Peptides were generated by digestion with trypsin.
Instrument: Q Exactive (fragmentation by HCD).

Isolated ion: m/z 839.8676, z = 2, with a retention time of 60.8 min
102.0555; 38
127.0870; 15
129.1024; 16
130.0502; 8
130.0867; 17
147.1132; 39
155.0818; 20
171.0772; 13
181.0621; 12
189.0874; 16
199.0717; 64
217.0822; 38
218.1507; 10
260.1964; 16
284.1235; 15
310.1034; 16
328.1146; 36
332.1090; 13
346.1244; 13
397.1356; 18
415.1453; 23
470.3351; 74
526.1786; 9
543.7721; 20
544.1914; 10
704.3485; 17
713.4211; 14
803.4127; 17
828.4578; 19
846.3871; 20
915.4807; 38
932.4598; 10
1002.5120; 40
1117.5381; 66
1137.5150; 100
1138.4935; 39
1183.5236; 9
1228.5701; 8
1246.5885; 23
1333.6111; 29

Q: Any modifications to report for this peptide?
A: None.

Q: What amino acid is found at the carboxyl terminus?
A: Lysine, written K.

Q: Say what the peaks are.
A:
a1+: 102.0555
y1-H2O+: 129.1024
y1-NH3+: 130.0867
y1+: 147.1132
a2+: 189.0874
b2-H2O+: 199.0717
b2+: 217.0822
y2+: 260.1964
b3-H2O+: 328.1146
int(SED): 332.1090
b3+: 346.1244
b4-H2O+: 415.1453
y4+: 470.3351
b5-H2O+: 544.1914
y6+: 713.4211
y8+: 915.4807
y9+: 1002.5120
y10+: 1117.5381
y11-H2O+: 1228.5701
y11+: 1246.5885
y12+: 1333.6111

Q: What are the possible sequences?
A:
* ESESEDSSDNEPLIK: 99%

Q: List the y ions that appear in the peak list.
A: y1, y2, y4, y6, y8, y9, y10, y11 and y12.